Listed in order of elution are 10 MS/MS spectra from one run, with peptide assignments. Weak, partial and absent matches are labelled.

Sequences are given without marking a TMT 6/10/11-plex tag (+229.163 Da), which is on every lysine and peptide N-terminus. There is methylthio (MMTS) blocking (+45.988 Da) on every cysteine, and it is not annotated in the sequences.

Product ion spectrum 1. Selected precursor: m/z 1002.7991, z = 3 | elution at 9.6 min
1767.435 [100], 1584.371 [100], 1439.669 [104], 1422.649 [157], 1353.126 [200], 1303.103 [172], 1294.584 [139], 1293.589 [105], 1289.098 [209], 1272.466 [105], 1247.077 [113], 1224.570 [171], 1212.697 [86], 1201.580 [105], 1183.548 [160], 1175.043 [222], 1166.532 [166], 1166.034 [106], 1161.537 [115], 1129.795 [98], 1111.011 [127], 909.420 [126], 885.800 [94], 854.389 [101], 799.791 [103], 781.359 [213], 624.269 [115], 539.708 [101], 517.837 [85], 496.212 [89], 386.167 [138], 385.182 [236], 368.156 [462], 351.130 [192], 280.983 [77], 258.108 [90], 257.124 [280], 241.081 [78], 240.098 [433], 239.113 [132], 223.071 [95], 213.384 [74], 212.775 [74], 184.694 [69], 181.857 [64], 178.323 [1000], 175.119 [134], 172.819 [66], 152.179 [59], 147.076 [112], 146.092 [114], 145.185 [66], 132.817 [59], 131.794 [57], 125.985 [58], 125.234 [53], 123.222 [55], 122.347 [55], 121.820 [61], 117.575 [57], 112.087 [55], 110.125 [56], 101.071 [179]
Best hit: unassigned
Neutral mass: 3005.375 Da

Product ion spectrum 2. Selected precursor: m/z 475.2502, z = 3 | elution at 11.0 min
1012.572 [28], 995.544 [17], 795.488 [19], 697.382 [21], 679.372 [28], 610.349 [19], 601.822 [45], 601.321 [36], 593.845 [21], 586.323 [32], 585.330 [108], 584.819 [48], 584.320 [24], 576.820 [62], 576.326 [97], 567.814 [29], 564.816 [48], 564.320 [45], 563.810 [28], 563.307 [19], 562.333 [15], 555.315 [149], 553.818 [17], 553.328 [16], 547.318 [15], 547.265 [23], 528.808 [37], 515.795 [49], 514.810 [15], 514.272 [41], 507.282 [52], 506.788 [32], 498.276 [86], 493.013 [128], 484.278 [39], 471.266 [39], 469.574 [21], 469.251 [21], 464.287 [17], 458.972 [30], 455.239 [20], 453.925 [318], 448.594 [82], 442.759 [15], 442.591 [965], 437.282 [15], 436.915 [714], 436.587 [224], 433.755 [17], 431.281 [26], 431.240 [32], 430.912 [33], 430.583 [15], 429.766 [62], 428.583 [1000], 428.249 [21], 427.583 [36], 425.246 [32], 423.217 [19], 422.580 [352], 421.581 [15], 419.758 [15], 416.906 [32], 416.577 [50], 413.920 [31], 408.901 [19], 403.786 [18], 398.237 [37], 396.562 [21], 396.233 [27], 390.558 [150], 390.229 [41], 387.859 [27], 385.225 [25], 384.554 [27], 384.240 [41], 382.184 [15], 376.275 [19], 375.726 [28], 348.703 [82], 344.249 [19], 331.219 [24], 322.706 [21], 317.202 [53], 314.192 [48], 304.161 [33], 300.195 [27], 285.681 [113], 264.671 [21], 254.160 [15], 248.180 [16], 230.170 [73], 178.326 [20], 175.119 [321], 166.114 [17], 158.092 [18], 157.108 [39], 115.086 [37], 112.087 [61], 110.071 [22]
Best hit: SPRGS(ph)VAERR
Chance of being right: 95%
Explained intensity: 30%; Neutral mass: 1422.729 Da
What each peak is: 442.591: p-H3PO4^3, 175.119: y1, 285.681: b3^2, 576.326: b9-H3PO4^2, 498.276: b8-H3PO4^2, 348.703: b5-H3PO4^2, 230.170: cleaved tag, 112.087: imm(R-NH3), 317.202: b1, 314.192: b4^2, 514.272: y4-NH3, 157.108: y1-H2O, 398.237: b6-H3PO4^2, 331.219: y2, 547.265: b8^2, 469.251: p-H2O^3, 469.574: p-NH3^3, 610.349: b4-NH3, 158.092: y1-NH3, 433.755: b7-H3PO4^2, 166.114: y2^2, 995.544: b8-H3PO4, 553.328: b3-NH3

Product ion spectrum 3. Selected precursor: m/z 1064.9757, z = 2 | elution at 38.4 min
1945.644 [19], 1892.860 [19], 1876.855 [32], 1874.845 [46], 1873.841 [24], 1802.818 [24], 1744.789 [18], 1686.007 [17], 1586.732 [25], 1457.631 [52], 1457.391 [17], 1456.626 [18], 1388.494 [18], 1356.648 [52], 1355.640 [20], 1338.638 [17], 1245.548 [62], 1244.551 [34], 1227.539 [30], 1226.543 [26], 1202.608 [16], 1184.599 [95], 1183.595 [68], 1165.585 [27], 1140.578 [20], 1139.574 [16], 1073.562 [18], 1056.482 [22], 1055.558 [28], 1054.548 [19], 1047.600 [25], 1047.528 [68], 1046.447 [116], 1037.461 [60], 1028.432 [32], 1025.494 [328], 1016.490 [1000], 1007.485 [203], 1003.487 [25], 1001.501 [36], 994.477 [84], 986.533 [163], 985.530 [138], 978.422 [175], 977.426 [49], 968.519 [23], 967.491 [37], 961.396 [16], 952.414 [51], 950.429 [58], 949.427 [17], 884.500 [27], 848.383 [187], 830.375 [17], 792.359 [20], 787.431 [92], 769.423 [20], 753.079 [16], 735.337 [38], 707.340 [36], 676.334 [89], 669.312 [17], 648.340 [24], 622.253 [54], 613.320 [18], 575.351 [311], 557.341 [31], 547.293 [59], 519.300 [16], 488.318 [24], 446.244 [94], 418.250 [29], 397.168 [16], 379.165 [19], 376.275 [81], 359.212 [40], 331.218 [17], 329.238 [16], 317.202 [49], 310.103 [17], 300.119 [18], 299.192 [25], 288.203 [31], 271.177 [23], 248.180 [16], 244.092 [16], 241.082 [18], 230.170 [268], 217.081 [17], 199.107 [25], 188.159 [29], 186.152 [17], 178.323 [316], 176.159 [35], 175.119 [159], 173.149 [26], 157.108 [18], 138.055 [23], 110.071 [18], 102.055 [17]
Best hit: SETEGDES(ph)PTPDSSLIR
Chance of being right: 99%
Explained intensity: 38%; Neutral mass: 2127.937 Da
What each peak is: 575.351: y5, 230.170: cleaved tag, 848.383: b6, 986.533: y9 isotope, 175.119: y1, 985.530: y9, 1046.447: b8-H3PO4, 1184.599: y11-H3PO4 isotope, 446.244: b2, 787.431: y7, 676.334: b4, 1183.595: y11-H3PO4, 547.293: b3, 977.426: b7, 317.202: b1, 1244.551: b10-H3PO4, 557.341: y5-H2O, 288.203: y2, 418.250: a2, 488.318: y4, 648.340: a4, 271.177: y2-NH3, 769.423: y7-H2O, 1355.640: y13-H3PO4, 1054.548: y10-H3PO4, 1456.626: b12-H3PO4, 157.108: y1-H2O, 613.320: internal PDSSLI, 300.119: internal PDS, 949.427: a7, 102.055: imm(E), 830.375: b6-H2O, 519.300: a3

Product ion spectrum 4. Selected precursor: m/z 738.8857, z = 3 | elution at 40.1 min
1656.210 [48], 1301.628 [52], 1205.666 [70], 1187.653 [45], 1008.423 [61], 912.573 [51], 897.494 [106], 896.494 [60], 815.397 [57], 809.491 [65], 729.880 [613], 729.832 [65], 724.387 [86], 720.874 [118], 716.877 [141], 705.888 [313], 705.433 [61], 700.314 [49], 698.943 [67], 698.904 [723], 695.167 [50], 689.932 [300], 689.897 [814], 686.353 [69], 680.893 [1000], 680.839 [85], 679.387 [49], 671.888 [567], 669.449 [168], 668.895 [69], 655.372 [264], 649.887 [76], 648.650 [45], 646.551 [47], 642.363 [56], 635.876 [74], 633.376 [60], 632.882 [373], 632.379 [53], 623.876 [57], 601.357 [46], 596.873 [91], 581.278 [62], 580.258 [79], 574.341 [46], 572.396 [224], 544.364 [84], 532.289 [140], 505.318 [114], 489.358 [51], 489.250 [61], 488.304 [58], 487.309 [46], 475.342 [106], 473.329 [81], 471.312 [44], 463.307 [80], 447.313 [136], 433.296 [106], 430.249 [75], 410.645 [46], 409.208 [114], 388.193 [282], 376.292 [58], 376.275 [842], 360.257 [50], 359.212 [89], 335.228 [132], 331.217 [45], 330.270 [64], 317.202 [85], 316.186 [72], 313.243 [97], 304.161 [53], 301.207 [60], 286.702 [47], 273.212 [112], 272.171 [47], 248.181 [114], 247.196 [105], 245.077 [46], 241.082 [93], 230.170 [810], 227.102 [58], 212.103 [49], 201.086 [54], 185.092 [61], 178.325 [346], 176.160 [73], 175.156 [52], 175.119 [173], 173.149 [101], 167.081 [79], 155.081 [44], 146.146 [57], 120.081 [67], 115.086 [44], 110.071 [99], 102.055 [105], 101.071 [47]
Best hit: unassigned
Neutral mass: 2213.635 Da

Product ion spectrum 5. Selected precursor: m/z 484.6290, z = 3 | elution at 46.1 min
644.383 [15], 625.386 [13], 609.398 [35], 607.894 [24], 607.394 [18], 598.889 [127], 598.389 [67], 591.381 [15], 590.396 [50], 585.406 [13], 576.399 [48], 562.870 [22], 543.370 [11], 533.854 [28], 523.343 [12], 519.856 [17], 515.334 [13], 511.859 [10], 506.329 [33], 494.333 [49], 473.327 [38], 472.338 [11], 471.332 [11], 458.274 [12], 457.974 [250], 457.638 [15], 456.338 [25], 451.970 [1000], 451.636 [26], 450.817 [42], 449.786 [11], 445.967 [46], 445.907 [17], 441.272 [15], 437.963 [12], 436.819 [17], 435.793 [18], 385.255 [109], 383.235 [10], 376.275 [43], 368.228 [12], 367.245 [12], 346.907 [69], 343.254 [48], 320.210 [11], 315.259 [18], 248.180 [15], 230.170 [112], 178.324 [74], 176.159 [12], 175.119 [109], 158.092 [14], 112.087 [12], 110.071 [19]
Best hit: IISKS(ph)PLR
Chance of being right: 90%
Explained intensity: 57%; Neutral mass: 1450.865 Da
What each peak is: 451.970: p-H3PO4^3, 230.170: cleaved tag, 385.255: y3, 175.119: y1, 590.396: b7-H3PO4^2, 343.254: b1, 450.817: b4^2, 506.329: y7-H3PO4^2, 533.854: b6-H3PO4^2, 456.338: b2, 315.259: a1, 158.092: y1-NH3, 368.228: y3-NH3, 367.245: y3-H2O, 112.087: imm(R-NH3), 449.786: y6-H3PO4^2, 543.370: b3

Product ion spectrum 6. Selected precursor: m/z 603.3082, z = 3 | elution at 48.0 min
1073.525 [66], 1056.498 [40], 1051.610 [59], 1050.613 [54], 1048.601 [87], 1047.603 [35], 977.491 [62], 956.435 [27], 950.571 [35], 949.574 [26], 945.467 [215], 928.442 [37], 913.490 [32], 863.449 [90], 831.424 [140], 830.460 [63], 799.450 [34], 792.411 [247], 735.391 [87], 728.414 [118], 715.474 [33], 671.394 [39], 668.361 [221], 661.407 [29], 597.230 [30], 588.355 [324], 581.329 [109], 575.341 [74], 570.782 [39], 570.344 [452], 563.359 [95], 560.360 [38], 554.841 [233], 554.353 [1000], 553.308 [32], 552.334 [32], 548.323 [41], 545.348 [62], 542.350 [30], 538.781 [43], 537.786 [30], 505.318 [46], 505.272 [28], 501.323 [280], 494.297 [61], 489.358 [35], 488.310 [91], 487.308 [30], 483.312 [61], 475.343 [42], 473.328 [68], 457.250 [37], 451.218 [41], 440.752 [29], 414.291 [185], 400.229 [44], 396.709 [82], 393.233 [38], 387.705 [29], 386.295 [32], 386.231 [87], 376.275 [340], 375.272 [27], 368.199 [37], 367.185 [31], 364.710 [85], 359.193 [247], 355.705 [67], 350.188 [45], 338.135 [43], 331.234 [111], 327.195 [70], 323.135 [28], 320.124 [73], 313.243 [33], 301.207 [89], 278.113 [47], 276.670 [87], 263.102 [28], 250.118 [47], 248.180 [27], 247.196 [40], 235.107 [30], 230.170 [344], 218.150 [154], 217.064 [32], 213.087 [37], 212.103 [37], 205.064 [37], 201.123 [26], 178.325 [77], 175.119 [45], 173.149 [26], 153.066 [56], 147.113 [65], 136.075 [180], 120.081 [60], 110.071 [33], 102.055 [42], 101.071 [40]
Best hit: no peptide assigned
Neutral mass: 1806.903 Da

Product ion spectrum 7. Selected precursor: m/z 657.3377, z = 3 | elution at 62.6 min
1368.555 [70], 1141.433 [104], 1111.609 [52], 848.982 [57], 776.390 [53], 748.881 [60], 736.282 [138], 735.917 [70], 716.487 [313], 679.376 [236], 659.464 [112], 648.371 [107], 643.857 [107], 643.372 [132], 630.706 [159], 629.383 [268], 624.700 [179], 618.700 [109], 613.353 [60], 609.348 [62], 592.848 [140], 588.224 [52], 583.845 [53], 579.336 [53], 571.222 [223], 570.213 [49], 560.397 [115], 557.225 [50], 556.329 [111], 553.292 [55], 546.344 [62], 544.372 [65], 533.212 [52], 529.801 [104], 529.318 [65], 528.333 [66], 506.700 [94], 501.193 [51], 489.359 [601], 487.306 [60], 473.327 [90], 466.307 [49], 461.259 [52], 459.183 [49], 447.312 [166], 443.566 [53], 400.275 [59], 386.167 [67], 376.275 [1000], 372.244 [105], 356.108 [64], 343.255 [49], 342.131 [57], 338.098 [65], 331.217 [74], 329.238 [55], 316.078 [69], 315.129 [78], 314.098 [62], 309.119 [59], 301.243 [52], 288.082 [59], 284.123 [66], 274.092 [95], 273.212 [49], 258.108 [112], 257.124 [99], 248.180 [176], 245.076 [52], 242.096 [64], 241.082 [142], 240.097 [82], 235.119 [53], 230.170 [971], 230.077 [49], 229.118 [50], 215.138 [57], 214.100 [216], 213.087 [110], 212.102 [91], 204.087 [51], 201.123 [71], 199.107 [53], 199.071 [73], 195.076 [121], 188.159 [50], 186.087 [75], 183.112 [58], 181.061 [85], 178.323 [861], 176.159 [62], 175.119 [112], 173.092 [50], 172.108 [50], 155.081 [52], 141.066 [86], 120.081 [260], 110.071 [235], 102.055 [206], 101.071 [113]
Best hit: no confident match
Neutral mass: 1968.991 Da

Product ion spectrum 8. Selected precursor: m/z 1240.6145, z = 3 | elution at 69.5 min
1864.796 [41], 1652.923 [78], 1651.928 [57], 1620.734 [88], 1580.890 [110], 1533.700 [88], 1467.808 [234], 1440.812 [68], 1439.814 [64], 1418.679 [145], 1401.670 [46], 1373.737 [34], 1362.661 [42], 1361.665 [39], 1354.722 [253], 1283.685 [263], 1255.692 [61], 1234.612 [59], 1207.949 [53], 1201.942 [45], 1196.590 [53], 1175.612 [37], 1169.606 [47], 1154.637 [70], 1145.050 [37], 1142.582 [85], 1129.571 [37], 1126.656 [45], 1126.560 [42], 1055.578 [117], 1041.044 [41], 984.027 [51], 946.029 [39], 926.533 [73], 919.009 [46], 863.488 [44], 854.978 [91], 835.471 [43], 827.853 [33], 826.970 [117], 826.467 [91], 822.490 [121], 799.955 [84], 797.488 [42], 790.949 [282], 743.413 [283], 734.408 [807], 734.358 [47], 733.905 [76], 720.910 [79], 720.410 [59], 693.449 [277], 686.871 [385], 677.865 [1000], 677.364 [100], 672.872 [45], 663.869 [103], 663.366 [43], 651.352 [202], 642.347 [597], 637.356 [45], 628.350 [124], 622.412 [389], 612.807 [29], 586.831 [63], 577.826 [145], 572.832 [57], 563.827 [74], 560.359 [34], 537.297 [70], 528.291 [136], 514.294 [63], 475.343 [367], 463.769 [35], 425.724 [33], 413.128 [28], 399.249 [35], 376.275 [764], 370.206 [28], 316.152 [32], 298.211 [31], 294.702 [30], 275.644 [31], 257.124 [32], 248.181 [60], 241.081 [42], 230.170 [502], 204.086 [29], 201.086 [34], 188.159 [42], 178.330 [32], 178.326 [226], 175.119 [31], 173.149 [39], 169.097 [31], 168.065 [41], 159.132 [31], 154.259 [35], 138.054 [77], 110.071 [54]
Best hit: unassigned
Neutral mass: 3718.822 Da

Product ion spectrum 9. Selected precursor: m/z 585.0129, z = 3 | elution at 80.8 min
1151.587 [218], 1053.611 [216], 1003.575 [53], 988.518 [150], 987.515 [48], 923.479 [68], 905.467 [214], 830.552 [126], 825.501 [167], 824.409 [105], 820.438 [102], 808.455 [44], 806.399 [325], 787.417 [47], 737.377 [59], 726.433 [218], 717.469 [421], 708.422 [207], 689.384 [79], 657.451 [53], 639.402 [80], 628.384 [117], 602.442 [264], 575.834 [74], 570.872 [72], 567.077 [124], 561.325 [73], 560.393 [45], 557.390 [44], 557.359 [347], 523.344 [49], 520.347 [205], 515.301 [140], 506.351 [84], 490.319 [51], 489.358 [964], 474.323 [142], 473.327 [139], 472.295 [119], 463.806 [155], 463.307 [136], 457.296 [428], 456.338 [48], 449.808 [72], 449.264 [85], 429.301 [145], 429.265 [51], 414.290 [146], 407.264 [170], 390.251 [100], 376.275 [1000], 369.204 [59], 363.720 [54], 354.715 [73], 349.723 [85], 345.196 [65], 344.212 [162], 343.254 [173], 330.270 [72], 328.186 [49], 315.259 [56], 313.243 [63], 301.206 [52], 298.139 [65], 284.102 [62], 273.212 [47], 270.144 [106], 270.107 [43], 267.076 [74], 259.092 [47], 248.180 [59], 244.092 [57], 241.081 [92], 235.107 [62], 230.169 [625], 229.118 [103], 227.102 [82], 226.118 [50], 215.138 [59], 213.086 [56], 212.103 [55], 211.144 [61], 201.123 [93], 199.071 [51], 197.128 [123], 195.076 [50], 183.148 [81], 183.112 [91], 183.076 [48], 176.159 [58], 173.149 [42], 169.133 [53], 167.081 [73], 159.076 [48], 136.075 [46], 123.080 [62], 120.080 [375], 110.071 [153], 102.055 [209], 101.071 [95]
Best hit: LLS(ph)GGSVLDIIK
Chance of being right: 99%
Explained intensity: 42%; Neutral mass: 1752.017 Da
What each peak is: 376.275: y1, 489.358: y2, 230.169: cleaved tag, 717.469: y4, 806.399: b6-H2O, 602.442: y3, 1151.587: b9, 726.433: b6-H3PO4, 1053.611: b9-H3PO4, 905.467: b7-H2O, 343.254: b1, 407.264: y5-NH3^2, 825.501: b7-H3PO4, 830.552: y5, 824.409: b6, 639.402: b5-H3PO4, 923.479: b7, 737.377: b5, 315.259: a1, 328.186: internal VLD, 456.338: b2

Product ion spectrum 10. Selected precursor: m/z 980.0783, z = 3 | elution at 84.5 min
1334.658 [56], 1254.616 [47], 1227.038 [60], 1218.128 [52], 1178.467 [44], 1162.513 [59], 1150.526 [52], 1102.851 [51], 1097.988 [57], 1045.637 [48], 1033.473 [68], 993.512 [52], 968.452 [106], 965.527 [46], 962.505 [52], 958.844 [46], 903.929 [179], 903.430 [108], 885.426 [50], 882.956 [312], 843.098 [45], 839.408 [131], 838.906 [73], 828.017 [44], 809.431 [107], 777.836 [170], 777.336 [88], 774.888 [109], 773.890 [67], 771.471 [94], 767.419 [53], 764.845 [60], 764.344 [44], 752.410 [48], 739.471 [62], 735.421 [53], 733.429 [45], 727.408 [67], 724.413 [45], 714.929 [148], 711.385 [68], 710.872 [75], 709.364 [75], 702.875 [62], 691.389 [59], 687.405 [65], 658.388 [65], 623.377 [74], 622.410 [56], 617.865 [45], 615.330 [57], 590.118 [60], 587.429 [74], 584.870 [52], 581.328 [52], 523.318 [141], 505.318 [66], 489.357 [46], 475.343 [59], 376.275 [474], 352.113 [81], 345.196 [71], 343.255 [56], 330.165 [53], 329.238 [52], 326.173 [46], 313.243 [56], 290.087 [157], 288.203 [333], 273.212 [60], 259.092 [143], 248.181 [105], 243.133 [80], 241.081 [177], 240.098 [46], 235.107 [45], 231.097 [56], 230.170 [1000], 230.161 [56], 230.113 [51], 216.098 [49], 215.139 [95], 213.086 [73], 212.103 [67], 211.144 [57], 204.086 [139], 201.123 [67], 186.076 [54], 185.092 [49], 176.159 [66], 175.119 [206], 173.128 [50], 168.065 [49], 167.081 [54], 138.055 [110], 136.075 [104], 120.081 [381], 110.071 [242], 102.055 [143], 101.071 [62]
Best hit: unassigned
Neutral mass: 2937.213 Da

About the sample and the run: The origin of the sample is Mus musculus. Sample details: strain: C57BL/6J; material: quadriceps muscle; extract: TiO2 phosphopeptide enrichment (acetyl-lysine flow-through); sex: female; mixed groups: young, aged, aged + Corylin, pooled reference. Protease: trypsin. Note that the instrument was Orbitrap Fusion Lumos.